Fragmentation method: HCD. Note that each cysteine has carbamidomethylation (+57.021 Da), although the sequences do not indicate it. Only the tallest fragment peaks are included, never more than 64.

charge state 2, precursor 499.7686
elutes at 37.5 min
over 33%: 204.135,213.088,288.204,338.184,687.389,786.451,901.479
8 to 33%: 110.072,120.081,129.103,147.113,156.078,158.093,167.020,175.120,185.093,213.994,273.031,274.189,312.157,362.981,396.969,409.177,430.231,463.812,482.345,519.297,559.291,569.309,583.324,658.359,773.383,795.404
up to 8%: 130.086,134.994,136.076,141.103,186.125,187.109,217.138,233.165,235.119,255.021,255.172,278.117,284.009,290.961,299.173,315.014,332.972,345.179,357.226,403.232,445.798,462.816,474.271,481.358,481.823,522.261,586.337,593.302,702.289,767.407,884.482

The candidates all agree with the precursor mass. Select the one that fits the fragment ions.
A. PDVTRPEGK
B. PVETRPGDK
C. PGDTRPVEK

Pick A, PDVTRPEGK. Matches (b and y ions) = 10 for A, 3 for B and 2 for C.

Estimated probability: 99%
Identified fragments: 129.10 y1-H2O, 130.09 y1-NH3, 147.11 y1, 185.09 a2, 186.13 y2-H2O, 187.11 y2-NH3, 204.14 y2, 213.09 b2, 312.16 b3, 357.23 int. VTR, 430.23 y4, 569.31 b5, 586.34 y5, 767.41 a7, 786.45 y7, 795.40 b7, 901.48 y8